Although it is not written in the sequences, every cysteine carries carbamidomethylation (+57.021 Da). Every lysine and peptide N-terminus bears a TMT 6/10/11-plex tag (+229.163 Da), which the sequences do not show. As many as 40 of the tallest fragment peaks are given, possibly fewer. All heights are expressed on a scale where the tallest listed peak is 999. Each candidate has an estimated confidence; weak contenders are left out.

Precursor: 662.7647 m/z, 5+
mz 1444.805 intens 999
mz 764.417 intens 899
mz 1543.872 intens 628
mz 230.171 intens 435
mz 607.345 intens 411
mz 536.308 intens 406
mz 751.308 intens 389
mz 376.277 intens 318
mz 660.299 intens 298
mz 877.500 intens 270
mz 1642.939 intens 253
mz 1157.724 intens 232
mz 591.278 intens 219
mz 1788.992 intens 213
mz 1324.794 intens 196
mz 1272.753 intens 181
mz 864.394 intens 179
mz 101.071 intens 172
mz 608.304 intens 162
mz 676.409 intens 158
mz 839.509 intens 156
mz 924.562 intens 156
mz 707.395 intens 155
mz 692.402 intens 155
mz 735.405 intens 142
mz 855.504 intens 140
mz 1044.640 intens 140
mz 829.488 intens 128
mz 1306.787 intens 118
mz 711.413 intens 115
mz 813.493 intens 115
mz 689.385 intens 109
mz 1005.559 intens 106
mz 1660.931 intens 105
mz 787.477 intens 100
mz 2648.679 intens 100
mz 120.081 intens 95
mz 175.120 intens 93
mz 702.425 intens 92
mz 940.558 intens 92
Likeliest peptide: SCNCLLLKVNQIGSVTESLQACK
ID confidence: 90%
Calculated monoisotopic mass: 3308.7863 Da; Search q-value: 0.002; Source protein: Alpha-enolase (ENO1, P06733); Protein positions: 336-358; Protein's organism: Homo sapiens; Neutral mass: 3308.787 Da
Labelled peaks: Imm-Q = 101.07 | tag ion = 230.17 | y1 = 376.28 | y2 = 536.31 | b3 = 591.28 | y3 = 607.35 | y4 = 735.41 | b4 = 751.31 | b5 = 864.39 | b10 = 1660.93 | b11 = 1788.99

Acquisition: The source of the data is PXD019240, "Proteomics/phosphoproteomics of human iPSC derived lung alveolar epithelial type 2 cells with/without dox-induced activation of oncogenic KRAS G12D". The sample is from Homo sapiens. Sample conditions: strain: iPSC line with NKX2-1 GFP and SFTPC tdTomato reporters; material: iPSC-derived alveolar epithelial type 2 cells; genotype: doxycycline-inducible KRAS G12D in AAVS1; extract: whole proteome; tmt mix: doxycycline vs vehicle. Proteolysis was carried out with trypsin. The measurements were made on Q Exactive HF-X. Fragments with a clear isotope pattern were recalculated as singly charged ions.